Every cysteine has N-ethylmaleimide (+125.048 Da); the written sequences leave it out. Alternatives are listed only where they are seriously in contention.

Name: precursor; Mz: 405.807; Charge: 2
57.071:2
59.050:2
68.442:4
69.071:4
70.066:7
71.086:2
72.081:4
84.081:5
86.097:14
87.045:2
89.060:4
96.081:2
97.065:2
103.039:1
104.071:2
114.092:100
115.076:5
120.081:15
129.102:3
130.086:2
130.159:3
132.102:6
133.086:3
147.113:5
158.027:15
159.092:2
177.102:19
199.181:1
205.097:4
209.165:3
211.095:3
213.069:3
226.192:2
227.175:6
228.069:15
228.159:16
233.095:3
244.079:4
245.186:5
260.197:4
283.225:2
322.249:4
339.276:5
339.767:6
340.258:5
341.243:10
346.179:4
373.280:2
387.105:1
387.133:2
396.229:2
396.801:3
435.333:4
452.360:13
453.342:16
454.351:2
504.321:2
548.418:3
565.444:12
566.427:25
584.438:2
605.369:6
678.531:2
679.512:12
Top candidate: ILLLLLL (15%); alternatively LLLLLLL (15%); alternatively LLIILLL (15%); alternatively LIILLLL (15%)
The sequence fits with Ile and with Leu.
Matched peaks, taking the likeliest candidate: y1 +L (132.102), y2 +L (245.186), y5 +LLL (584.438), b2 +IL (227.175), b3 +L (340.258), b4 +L (453.342), b5 +L (566.427), b6 +L (679.512), y1-H2O (114.092), b2-H2O (209.165), b3-H2O (322.249), b4-H2O (435.333), b5-H2O (548.418), a2 (199.181), parent-H2O^2+ (396.801), imm. L/I (86.097)

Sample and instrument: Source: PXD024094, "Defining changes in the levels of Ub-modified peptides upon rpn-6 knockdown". Sample organism: Caenorhabditis elegans. Sample conditions: material: whole worms; genotype: wild type; time: day 5 of adulthood; extract: diGly (K-ε-GG) peptide enrichment; treatment: rpn-6 RNAi. Enzymatic digestion was performed using trypsin. Which instrument and fragmentation? Q Exactive HF and HCD.